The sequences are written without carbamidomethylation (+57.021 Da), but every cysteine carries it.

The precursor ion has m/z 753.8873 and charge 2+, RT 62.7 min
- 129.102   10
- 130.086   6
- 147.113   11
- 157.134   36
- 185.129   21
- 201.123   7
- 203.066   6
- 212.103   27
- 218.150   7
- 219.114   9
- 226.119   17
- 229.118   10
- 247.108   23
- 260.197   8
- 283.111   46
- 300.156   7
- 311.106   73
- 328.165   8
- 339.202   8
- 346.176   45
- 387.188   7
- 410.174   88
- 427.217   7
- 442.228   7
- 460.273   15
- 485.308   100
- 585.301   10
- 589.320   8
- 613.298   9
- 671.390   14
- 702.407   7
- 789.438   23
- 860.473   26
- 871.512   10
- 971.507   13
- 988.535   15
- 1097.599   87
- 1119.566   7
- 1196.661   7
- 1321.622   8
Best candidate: M(ox)YVPESLWPQIK
Confidence: 0.99
Modifications: oxidation on M1 | Formula: C71H107N15O19S | Backbone bonds with an ion: 6 of 11 | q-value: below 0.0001 | From protein: Multifunctional fusion protein (P5CDh1, Q8T3P0) | Residues: 365-376 | Taxon: Drosophila melanogaster | Measured neutral mass: 1505.760 Da
Labelled peaks: {"147.11": "y1", "260.20": "y2", "485.31": "y4", "671.39": "y5", "1097.60": "y9", "1196.66": "y10", "311.11": "b2", "410.17": "b3", "129.10": "y1-H2O", "130.09": "y1-NH3", "247.11": "b2-CH4SO", "346.18": "b3-CH4SO", "283.11": "a2", "201.12": "internal SL", "226.12": "internal PQ", "339.20": "internal PQI", "427.22": "internal PESL", "613.30": "internal PESLW"}

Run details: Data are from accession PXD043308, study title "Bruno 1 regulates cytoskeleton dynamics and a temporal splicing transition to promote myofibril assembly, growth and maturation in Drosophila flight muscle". Species sampled: Drosophila melanogaster. Sample conditions: material: flight muscle. Proteins were proteolysed with trypsin. The instrument in this experiment was Q Exactive HF; ions were fragmented by HCD.